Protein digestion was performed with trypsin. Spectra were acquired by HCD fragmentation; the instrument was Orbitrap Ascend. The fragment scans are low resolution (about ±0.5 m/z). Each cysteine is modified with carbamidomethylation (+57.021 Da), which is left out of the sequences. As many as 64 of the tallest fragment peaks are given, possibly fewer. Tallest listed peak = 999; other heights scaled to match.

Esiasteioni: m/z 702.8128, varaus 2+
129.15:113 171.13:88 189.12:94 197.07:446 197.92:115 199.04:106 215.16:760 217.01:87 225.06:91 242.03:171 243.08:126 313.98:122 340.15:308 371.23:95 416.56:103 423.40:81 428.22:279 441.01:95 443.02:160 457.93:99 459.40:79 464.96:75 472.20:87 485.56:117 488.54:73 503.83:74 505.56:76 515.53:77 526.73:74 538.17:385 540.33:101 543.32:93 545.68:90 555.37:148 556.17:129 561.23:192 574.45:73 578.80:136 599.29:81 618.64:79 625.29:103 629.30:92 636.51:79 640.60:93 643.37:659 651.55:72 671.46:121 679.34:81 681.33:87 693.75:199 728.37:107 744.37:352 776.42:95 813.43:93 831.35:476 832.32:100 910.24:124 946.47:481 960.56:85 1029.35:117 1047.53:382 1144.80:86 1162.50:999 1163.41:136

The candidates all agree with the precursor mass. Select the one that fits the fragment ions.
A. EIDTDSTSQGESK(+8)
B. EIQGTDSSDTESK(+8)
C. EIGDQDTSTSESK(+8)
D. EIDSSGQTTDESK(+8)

A
For the b and y ions, the match counts are 14 for A, 7 for B, 7 for C and 7 for D.

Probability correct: 99%
Fragment annotation: 215.16 -> a2; 225.06 -> b2-18 or y2-17; 242.03 -> y2; 340.15 -> b3-18; 371.23 -> y3; 428.22 -> y4; 459.40 -> b4; 464.96 -> y9-18^2; 574.45 -> b5; 625.29 -> y6-18; 643.37 -> y6; 693.75 -> precursor-18^2; 744.37 -> y7; 813.43 -> y8-18; 831.35 -> y8; 832.32 -> y8 13C; 946.47 -> y9; 1047.53 -> y10; 1162.50 -> y11